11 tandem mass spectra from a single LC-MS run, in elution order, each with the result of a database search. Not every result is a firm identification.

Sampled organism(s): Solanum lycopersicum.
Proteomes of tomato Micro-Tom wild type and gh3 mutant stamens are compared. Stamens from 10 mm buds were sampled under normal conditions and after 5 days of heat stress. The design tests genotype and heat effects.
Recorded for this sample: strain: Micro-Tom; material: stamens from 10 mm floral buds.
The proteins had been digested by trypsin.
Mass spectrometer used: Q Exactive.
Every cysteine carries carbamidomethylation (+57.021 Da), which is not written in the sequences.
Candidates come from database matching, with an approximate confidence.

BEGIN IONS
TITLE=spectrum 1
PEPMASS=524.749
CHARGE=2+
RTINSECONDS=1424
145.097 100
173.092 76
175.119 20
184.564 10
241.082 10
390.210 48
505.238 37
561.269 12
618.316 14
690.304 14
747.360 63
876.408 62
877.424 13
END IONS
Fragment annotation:
175.119  y1 +R
390.210  y3 +QS
505.238  y4 +D
618.316  y5 +L
747.360  y6 +E
876.408  y7 +E
173.092  b2 +TA
145.097  a2
Putative peptide: TAEELDQSR
Reliability: 99%
Modified residues: none
Calculated monoisotopic mass: 1047.4833 Da
Share of listed intensity explained: 88%
Bonds covered: 6 of 8

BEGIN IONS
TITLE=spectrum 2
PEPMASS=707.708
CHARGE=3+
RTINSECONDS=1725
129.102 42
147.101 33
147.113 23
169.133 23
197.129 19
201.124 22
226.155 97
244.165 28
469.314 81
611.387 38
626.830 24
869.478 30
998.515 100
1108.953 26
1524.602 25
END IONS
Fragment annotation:
147.113  y1 +K
244.165  y2 +P
469.314  y4 +PK
611.387  y6 +AA
869.478  y8 +EE
998.515  y9 +E
626.830  b11^2
129.102  y1-H2O
226.155  y2-H2O
201.124  a2
169.133  int PV-CO
197.129  int PV
Putative peptide: EVKKEEPSPVEEEAAPKPK
Reliability: 90%
Modified residues: none
Calculated monoisotopic mass: 2120.1001 Da
Share of listed intensity explained: 86%
Bonds covered: 6 of 18

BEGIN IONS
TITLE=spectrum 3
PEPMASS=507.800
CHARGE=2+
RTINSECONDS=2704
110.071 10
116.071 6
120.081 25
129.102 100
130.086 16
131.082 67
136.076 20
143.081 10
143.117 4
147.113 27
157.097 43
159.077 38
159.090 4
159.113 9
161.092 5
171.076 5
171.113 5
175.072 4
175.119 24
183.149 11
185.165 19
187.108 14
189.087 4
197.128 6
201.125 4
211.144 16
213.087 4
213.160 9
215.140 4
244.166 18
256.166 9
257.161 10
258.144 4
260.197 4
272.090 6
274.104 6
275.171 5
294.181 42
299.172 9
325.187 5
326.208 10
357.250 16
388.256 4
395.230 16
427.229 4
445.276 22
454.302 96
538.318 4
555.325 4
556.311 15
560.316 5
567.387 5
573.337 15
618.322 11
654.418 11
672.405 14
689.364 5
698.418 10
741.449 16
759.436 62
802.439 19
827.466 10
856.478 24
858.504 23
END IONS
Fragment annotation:
147.113  y1 +K
275.171  y2 +Q
388.256  y3 +L
445.276  y4 +G
573.337  y5 +Q
672.405  y6 +V
759.436  y7 +S
858.504  y8 +V
157.097  b2 +GV
256.166  b3 +V
130.086  y1-NH3
257.161  y2-H2O
258.144  y2-NH3
556.311  y5-NH3
325.187  b4-H2O
129.102  a2
299.172  int QGL
427.229  int QGLQ
Putative peptide: GVVSVQGLQK
Reliability: 99%
Modified residues: none
Calculated monoisotopic mass: 1013.5869 Da
Share of listed intensity explained: 37%
Bonds covered: 8 of 9

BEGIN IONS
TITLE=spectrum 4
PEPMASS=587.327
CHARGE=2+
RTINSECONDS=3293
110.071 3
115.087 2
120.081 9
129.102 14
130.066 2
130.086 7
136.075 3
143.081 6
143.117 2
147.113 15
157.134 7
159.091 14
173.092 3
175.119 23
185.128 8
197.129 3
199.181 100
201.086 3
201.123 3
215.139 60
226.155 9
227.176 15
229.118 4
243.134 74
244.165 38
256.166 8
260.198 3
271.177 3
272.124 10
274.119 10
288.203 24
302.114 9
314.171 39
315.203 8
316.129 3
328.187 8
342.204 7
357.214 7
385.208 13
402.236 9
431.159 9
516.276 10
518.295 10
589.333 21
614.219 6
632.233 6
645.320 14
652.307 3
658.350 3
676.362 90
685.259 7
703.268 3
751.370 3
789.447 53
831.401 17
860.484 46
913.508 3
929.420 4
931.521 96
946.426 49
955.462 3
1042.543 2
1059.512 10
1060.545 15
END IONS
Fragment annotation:
175.119  y1 +R
288.203  y2 +I
518.295  y4 +TE
589.333  y5 +A
676.362  y6 +S
789.447  y7 +L
860.484  y8 +A
931.521  y9 +A
243.134  b2 +LE
314.171  b3 +A
385.208  b4 +A
271.177  y2-NH3
658.350  y6-H2O
913.508  y9-H2O
1042.543  y10-H2O
215.139  a2
357.214  a4
115.087  int AA-CO
143.081  int AA
157.134  int AL-CO
173.092  int AT
185.128  int AL
201.086  int EA
201.123  int LS
256.166  int AAL
272.124  int EAA
Putative peptide: LEAALSATEIR
Reliability: 99%
Modified residues: none
Calculated monoisotopic mass: 1172.6401 Da
Share of listed intensity explained: 58%
Bonds covered: 8 of 10
Apparently also in the isolation window: IIDWENSAPK, charge 2, m/z 586.80; its peaks: y1 147.113, b2 227.176, y2 244.165, y3 315.203, b3 342.204, y4 402.236, y5 516.276, y6 645.320, y7 831.401, y8 946.426, y9 1059.512

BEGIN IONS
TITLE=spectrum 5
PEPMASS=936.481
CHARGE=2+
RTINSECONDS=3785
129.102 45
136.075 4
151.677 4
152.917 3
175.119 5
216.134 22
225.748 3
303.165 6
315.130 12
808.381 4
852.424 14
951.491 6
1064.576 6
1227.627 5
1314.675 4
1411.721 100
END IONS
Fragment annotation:
175.119  y1 +R
852.424  y8
951.491  y9 +V
1064.576  y10 +L
1227.627  y11 +Y
1314.675  y12 +S
1411.721  y13 +P
808.381  b8
315.130  b4-H2O
216.134  int SK
303.165  int SSK
136.075  immonium Y
Putative peptide: SASSKPSYLVFGESAVSR
Reliability: 90%
Modified residues: none
Calculated monoisotopic mass: 1870.9425 Da
Share of listed intensity explained: 77%
Bonds covered: 7 of 17

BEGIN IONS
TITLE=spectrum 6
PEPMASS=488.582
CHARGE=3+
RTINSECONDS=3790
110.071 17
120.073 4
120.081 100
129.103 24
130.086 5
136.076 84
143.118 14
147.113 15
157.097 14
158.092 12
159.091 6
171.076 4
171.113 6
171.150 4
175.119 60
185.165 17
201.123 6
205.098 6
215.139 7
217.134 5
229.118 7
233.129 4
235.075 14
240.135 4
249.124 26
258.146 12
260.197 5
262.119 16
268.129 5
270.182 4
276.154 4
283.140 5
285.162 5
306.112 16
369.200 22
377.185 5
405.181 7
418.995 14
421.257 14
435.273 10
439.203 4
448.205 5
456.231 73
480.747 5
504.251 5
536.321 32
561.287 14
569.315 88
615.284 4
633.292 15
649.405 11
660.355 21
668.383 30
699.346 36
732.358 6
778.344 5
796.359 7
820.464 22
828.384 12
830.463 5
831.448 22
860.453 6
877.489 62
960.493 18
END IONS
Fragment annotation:
175.119  y1 +R
369.200  y3 +GH
456.231  y4 +S
569.315  y5 +L
285.162  y5^2
668.383  y6 +V
831.448  y7 +Y
960.493  y8 +E
480.747  y8^2
235.075  b2 +M[Oxidation]S
306.112  b3 +A
405.181  b4 +V
504.251  b5 +V
633.292  b6 +E
796.359  b7 +Y
158.092  y1-NH3
439.203  y4-NH3
276.154  y5-H2O^2
171.076  b2-CH4SO
615.284  b6-H2O
732.358  b7-CH4SO
778.344  b7-H2O
377.185  a4
143.118  int AV-CO
171.113  int AV
201.123  int LS
229.118  int VE
240.135  int SAV-H2O
258.146  int SAV
270.182  int AVV
110.071  immonium H
136.076  immonium Y
Putative peptide: M[Oxidation]SAVVEYVLSGHR
Reliability: 99%
Modified residues: oxidation on M1
Calculated monoisotopic mass: 1462.7238 Da
Share of listed intensity explained: 52%
Bonds covered: 10 of 12

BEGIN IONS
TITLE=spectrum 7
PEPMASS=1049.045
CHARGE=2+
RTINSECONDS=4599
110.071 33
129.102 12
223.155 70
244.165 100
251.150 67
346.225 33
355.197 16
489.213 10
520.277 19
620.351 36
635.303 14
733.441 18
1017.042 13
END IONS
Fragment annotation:
244.165  y2 +PK
520.277  y4 +FE
635.303  y5 +D
251.150  b2 +HI
620.351  b5 +LQQ
733.441  b6 +L
129.102  y1-H2O
355.197  y3-H2O
346.225  b3-H2O
223.155  a2
1017.042  parent-CH4SO^2
489.213  int NM[Oxidation]NI
110.071  immonium H
Putative peptide: HILQQLQNM[Oxidation]NIIDFEPK
Reliability: 90%
Modified residues: oxidation on M9
Calculated monoisotopic mass: 2096.0725 Da
Share of listed intensity explained: 100%
Bonds covered: 6 of 16

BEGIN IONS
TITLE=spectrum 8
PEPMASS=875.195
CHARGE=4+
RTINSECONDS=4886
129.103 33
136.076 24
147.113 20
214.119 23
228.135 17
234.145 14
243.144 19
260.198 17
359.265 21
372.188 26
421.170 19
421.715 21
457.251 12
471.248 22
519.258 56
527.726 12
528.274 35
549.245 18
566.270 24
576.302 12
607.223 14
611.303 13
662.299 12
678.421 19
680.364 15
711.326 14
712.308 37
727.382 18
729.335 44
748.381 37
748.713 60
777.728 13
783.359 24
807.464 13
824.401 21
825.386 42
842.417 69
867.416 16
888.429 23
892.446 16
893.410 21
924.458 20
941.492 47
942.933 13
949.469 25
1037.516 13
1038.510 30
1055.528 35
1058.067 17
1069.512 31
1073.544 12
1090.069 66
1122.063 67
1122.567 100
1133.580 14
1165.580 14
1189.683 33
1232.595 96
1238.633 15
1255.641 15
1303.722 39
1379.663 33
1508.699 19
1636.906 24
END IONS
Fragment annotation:
147.113  y1 +K
260.198  y2 +L
359.265  y3 +V
678.421  y6 +YGV
807.464  y7 +E
1189.683  y11
1303.722  y12 +N
1636.906  y15 +PHV
1073.544  y20^2
1122.063  y21^2 +P
748.381  y21^3
1165.580  y22^2 +S
566.270  b6
729.335  b7 +Y
842.417  b8 +I
421.715  b8^2
941.492  b9 +V
471.248  b9^2
1055.528  b10 +N
528.274  b10^2
1255.641  b12 +LS
129.103  y1-H2O
1090.069  y21-CH4SO^2
1133.580  y22-CH4SO^2
549.245  b6-NH3
711.326  b7-H2O
712.308  b7-NH3
824.401  b8-H2O
825.386  b8-NH3
924.458  b9-NH3
1037.516  b10-H2O
1038.510  b10-NH3
519.258  b10-H2O^2
576.302  b11-NH3^2
1238.633  b12-NH3
214.119  int VN
228.135  int NL
607.223  int PGSM[Oxidation]M[Oxidation]A
136.076  immonium Y
748.713  y21^3+i
1122.567  y21^2+i
Putative peptide: QSGHGVYIVNLSPGSM[Oxidation]M[Oxidation]APHVNPTAIEYGVVLK
Reliability: 99%
Modified residues: oxidation on M16 and oxidation on M17
Calculated monoisotopic mass: 3496.7483 Da
Share of listed intensity explained: 71%
Bonds covered: 16 of 32

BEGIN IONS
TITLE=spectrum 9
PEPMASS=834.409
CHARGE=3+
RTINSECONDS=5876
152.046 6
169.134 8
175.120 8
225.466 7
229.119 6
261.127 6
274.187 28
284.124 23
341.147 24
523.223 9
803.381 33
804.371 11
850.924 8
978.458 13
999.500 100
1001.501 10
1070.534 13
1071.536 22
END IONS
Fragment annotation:
175.120  y1 +R
274.187  y2 +V
803.381  y6
999.500  y8 +PV
1070.534  y9 +A
261.127  b2 +M[Oxidation]L
523.223  b4 +FD
978.458  b8
229.119  int DI
284.124  int PAD
341.147  int PADG
Putative peptide: M[Oxidation]LFDINVEPADGLAPVWNNDVR
Reliability: 90%
Modified residues: oxidation on M1
Calculated monoisotopic mass: 2500.2057 Da
Share of listed intensity explained: 79%
Bonds covered: 8 of 21

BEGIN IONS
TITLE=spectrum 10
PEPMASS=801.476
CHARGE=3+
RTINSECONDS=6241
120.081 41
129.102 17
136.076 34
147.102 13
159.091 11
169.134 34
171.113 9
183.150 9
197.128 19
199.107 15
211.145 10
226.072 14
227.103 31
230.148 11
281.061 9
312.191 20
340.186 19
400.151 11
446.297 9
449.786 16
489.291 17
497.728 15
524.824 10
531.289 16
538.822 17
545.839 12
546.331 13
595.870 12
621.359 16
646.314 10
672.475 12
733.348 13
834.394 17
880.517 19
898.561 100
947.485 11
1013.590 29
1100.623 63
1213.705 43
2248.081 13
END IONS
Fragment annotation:
446.297  y4
672.475  y6 +IL
898.561  y8 +PE
449.786  y8^2
1013.590  y9 +D
1100.623  y10 +S
1213.705  y11 +I
211.145  b2 +IP
312.191  b3 +T
880.517  b8
129.102  y1-H2O
183.150  a2
169.134  int PV-CO
171.113  int PT-CO
197.128  int PV
199.107  int PT
227.103  int PE
230.148  int TK
340.186  int PEL
Putative peptide: IPTLTKPELPVISDPEILSVLK
Reliability: 90%
Modified residues: none
Calculated monoisotopic mass: 2401.4084 Da
Share of listed intensity explained: 60%
Bonds covered: 9 of 21

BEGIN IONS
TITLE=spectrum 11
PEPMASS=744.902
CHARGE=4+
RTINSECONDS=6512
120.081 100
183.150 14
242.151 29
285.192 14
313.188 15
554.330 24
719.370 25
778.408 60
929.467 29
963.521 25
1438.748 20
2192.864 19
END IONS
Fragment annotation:
778.408  y7
963.521  y9 +GK
719.370  y13^2
242.151  b3 +AGL
313.188  b4 +A
554.330  b6 +LQ
285.192  a4
120.081  immonium F
Putative peptide: AGLALQPIATALFANSPFTEGKPNGYLSK
Reliability: 60%
Not ruled out: something else [40%]